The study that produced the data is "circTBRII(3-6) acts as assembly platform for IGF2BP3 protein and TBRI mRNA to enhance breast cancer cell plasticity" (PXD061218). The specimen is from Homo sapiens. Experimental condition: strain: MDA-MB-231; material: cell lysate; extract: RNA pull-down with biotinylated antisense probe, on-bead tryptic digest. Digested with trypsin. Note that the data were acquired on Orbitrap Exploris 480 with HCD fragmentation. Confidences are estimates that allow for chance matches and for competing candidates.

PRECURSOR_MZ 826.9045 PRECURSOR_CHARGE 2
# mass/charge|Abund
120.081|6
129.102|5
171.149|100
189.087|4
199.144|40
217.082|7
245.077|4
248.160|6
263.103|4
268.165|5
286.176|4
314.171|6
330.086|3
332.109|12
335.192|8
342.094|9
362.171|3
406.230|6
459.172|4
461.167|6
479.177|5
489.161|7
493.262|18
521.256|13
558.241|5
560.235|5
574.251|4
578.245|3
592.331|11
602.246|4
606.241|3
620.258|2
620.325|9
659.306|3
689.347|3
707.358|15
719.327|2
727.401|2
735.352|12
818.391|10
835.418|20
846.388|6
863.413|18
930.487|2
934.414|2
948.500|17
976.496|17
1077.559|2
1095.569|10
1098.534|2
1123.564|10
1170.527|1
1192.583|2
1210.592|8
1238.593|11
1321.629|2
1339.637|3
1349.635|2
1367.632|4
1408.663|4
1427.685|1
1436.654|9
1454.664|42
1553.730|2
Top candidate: VVS[+27.9949]EDFLQDVSASTK (moderate)
Precursor neutral mass: 1651.794 Da
Explained peaks:
a2 171.149
y13 1454.664
b2 199.144
y8 835.418
y5 493.262
y9 948.500
y7 707.358
y6 592.331
y10 1095.569
b7 818.391
y13-H2O 1436.654
y3 335.192
y11 1210.592
internal S[+27.9949]E-CO 217.082
y2 248.160
y4 406.230
imm(F) 120.081
b3 314.171
b5 558.241
y1-H2O 129.102
internal ST 189.087
internal DF 263.103
internal VS[+27.9949]ED 459.172
internal S[+27.9949]E 245.077
a3 286.176
y12 1339.637
y7-H2O 689.347
y14 1553.730
y11-H2O 1192.583
y9-H2O 930.487
y13-NH3++ 719.327
y12-H2O 1321.629
y10-H2O 1077.559